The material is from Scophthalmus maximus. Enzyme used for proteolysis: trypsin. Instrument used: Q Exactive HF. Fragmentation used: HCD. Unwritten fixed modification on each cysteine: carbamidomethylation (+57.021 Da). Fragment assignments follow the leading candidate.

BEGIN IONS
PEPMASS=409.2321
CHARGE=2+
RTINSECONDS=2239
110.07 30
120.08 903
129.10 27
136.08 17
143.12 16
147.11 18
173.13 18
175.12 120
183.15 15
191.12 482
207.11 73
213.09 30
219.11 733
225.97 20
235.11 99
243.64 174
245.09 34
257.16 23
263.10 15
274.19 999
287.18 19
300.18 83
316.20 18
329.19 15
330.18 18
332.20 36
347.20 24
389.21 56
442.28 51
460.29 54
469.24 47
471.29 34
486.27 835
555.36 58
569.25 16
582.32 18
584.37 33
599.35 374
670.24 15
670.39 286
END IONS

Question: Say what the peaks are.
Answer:
120.08	Imm-F
175.12	y1
191.12	a2
213.09	PD internal
219.11	b2
243.64	y4²⁺
257.16	y2-NH3
274.19	y2
300.18	y5²⁺
332.20	b3
389.21	y3
469.24	y4-NH3
486.27	y4
582.32	y5-NH3
599.35	y5
670.39	y6

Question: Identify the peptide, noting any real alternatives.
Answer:
* FALPDVR [firm, 99%]

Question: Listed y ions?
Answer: y1, y2, y3, y4, y5 and y6.

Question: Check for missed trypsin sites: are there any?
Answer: Count: 0.